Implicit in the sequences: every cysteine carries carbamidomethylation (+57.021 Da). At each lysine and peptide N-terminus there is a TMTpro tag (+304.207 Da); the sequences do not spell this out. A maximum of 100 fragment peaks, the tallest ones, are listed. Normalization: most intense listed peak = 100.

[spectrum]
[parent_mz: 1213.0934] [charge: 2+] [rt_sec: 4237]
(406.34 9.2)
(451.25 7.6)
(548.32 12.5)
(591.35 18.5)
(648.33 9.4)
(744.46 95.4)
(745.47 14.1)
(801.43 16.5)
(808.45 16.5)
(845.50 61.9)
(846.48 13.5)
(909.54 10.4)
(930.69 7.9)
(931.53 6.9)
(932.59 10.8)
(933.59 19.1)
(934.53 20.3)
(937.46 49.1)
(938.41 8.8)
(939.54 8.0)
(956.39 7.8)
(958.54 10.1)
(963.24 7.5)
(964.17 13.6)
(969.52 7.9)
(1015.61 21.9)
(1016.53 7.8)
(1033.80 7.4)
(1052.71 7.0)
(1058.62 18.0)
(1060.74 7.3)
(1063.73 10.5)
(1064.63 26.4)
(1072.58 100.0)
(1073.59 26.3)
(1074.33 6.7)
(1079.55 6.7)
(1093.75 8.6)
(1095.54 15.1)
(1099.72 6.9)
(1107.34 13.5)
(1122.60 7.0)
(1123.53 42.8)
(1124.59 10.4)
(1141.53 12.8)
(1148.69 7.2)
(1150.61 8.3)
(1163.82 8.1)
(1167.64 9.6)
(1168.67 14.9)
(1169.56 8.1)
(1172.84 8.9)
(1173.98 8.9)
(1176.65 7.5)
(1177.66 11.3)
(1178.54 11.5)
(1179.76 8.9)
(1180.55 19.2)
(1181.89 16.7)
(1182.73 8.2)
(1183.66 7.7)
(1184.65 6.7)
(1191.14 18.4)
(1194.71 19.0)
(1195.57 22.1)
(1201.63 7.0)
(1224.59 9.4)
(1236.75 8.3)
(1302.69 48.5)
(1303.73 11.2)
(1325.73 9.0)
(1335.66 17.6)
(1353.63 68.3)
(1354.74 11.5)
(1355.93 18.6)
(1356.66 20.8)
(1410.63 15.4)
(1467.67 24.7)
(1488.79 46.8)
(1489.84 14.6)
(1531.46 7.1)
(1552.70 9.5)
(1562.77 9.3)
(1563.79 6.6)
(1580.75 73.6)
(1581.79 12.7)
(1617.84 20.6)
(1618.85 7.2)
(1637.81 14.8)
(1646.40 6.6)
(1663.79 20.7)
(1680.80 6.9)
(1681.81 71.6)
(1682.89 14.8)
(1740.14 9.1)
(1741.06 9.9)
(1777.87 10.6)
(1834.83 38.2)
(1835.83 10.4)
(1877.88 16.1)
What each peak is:
548.32,y4
744.46,y6 +PV
845.50,y7 +T
958.54,y8 +I
1015.61,y9 +G
1072.58,y10 +G
1201.63,y11 +E
1302.69,y12 +T
1488.79,y13 +W
1617.84,y14 +E
1777.87,y15 +C
1834.83,y16 +G
406.34,b1 +T
591.35,b3 +GQ
648.33,b4 +G
808.45,b5 +C
937.46,b6 +E
1123.53,b7 +W
1224.59,b8 +T
1353.63,b9 +E
1410.63,b10 +G
1467.67,b11 +G
1580.75,b12 +I
1681.81,b13 +T
1877.88,b15 +PV
1335.66,b9-H2O
1562.77,b12-H2O
1663.79,b13-H2O
1095.54,a7
745.47,y6 13C
846.48,y7 13C
938.41,b6 13C
1016.53,y9 13C
1073.59,y10 13C
1124.59,b7 13C
1303.73,y12 13C
1354.74,b9 13C
1489.84,y13 13C
1581.79,b12 13C
1618.85,y14 13C
1682.89,b13 13C
1835.83,y16 13C
Possible peptides:
- TGQGCEWTEGGITPVFEPR 99%
Modified residues: only the fixed ones; Molecular formula: C100[13C]7H162N26[15N]2O34S; Mass error: +0.7 ppm; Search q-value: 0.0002; Measured neutral mass: 2424.172 Da; Order not fixed by the main ion series: G2-Q3, P14-V15, F16-R19

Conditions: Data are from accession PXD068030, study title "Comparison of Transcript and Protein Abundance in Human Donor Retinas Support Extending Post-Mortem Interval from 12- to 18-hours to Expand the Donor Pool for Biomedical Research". The sample originates from Homo sapiens. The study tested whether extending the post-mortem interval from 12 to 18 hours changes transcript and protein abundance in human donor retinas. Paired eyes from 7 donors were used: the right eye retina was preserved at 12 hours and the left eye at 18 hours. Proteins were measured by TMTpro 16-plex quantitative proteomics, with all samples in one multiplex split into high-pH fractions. Sample details: material: retina (macular punch inferior to fovea); mixed in multiplex: post-mortem interval 12 h and 18 h, 7 donors; fraction: high pH fraction 21% acetonitrile. Enzyme: trypsin. Instrument: Orbitrap Eclipse (fragmentation by CID). Fragment m/z values are accurate only to about 0.5.